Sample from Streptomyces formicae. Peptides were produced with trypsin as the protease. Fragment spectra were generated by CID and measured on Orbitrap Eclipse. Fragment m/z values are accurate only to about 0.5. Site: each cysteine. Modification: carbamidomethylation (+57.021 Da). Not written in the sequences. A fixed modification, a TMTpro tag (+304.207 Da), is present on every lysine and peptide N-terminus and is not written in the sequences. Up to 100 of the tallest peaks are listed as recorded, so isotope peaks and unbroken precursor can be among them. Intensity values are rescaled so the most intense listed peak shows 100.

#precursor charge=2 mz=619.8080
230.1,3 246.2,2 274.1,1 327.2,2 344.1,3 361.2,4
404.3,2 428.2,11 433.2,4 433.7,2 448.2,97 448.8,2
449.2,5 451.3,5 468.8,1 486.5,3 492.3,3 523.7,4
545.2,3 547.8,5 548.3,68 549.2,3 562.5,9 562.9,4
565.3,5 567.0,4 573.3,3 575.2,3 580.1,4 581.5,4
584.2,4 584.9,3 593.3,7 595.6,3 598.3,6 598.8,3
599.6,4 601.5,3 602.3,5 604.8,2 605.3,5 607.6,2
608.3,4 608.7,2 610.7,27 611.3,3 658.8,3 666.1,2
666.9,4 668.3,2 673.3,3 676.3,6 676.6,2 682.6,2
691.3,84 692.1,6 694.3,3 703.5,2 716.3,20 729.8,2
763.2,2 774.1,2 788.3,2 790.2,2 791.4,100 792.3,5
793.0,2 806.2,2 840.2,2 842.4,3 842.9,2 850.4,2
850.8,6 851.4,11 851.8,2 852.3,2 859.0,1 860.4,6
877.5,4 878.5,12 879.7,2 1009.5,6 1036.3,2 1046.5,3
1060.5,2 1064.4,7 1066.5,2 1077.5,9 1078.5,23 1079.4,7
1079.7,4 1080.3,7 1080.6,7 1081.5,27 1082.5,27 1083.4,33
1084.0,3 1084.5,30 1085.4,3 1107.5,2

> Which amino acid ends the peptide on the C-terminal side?
Arginine, symbol R.

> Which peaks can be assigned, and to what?
mz,ion
361.2,y2
448.2,y3
691.3,y6
433.2,b2
548.3,b3
605.3,b4
676.3,b5
791.4,b6
878.5,b7
1064.4,b8
545.2,y4-H2O
673.3,y6-H2O
1046.5,b8-H2O
850.4,a7
610.7,precursor-H2O^2
549.2,b3 isotope
692.1,y6 isotope
792.3,b6 isotope

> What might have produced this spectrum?
GADGADSWR (0.99)